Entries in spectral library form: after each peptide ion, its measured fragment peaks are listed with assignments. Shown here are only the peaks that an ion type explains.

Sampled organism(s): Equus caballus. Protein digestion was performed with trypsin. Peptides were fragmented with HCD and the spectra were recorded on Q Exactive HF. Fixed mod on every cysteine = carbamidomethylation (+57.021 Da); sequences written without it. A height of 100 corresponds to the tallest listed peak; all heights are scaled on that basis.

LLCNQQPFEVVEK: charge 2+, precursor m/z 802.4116
120.081 35 "Imm-F"
129.102 74 "y1-H2O"
130.087 18 "y1-NH3"
133.043 37 "Imm-C(cam)"
147.113 46 "y1"
199.180 42 "a2"
227.176 17 "b2"
258.144 24 "y2-H2O"
276.157 20 "y2"
374.170 23 "internal-PFE"
375.223 27 "y3"
387.206 17 "b3"
403.139 22 "internal-CNQ"
473.240 29 "internal-PFEV"
474.299 18 "y4"
572.311 14 "internal-PFEVV"
847.454 100 "y7"
958.487 27 "y8-NH3"
1217.620 21 "y10"
1359.657 81 "y11-H2O"
Est. probability: 99%